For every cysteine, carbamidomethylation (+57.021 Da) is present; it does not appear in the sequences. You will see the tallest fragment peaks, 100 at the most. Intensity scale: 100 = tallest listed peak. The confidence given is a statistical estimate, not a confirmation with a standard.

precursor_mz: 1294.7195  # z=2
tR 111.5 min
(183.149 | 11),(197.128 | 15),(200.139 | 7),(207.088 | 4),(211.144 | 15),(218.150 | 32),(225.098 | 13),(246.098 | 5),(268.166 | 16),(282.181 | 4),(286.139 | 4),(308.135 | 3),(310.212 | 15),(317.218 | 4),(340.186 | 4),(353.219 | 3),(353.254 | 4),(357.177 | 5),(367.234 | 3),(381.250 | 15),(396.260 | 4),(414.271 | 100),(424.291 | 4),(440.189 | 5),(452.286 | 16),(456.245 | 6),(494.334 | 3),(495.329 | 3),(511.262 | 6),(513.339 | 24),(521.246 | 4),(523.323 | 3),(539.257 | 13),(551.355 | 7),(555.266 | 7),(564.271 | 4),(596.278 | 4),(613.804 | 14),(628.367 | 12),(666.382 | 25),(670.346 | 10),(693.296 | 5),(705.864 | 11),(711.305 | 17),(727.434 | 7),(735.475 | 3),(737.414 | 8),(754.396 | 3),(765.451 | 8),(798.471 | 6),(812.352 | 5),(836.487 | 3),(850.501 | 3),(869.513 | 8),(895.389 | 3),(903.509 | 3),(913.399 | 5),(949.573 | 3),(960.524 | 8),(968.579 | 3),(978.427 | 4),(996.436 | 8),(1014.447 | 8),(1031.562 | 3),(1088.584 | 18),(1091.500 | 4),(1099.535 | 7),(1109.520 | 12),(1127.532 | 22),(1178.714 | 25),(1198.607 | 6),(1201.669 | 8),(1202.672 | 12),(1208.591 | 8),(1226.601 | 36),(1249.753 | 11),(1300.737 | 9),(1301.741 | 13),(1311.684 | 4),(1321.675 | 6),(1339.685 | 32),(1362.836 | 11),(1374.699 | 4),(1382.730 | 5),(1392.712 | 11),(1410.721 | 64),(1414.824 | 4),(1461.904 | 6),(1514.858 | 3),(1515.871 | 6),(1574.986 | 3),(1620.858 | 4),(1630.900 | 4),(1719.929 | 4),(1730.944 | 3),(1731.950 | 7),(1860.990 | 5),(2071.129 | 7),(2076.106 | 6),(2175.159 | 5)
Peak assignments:
- y_2 +AK, 218.150
- y_3 +V, 317.218
- y_4 +P, 414.271
- y_5 +V, 513.339
- y_6 +D, 628.367
- y_7 +V, 727.434
- y_8 +A, 798.471
- y_9 +A, 869.513
- y_10 +V, 968.579
- y_12 +PL, 1178.714
- y_13 +A, 1249.753
- y_14 +L, 1362.836
- y_15 +V, 1461.904
- y_16 +L, 1574.986
- b_2 +HS, 225.098
- b_5 +TGG, 440.189
- b_6 +V, 539.257
- b_7 +G, 596.278
- b_8 +D, 711.305
- b_9 +T, 812.352
- b_10 +T, 913.399
- b_11 +T, 1014.447
- b_12 +L, 1127.532
- b_13 +V, 1226.601
- b_13^2+, 613.804
- b_14 +L, 1339.685
- b_14^2+, 670.346
- b_15 +A, 1410.721
- b_15^2+, 705.864
- b_16^2+ +P, 754.396
- b_17 +L, 1620.858
- b_18 +V, 1719.929
- b_22, 2076.106
- b_23 +V, 2175.159
- y_2-18, 200.139
- y_4-18, 396.260
- b_2-18, 207.088
- b_3-18, 308.135
- b_6-18, 521.246
- b_8-18, 693.296
- b_10-18, 895.389
- b_11-18, 996.436
- b_12-18, 1109.520
- b_13-18, 1208.591
- b_14-18, 1321.675
- b_15-18, 1392.712
- a_6, 511.262
- a_12, 1099.535
- a_13, 1198.607
- a_14, 1311.684
- a_15, 1382.730
- int PL-28, 183.149
- int VP, 197.128
- int PL, 211.144
- int PVA, 268.166
- int LAP, 282.181
- int AVD, 286.139
- int PLV, 310.212
- int AAVD, 357.177
- int VPVA, 367.234
- int VLAP, 381.250
- int PLVAA, 452.286
- int PLVAAV, 551.355
Peptide call: HSTGGVGDTTTLVLAPLVAAVDVPVAK
Certainty: 0.99
Mods: none; Theoretical neutral mass: 2587.4221 Da; Precursor error: +0.9 ppm; Explained intensity: 77%; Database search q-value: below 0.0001; Neutral mass: 2587.424 Da; Residues the ladder does not order: H1-S2, T3-G5, A26-K27

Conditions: organism=Staphylococcus aureus. Recorded for this sample: strain: SA191REV (sequence type 239); material: cells; medium: LB. Proteins were digested with trypsin. Instrument of acquisition: Q Exactive HF.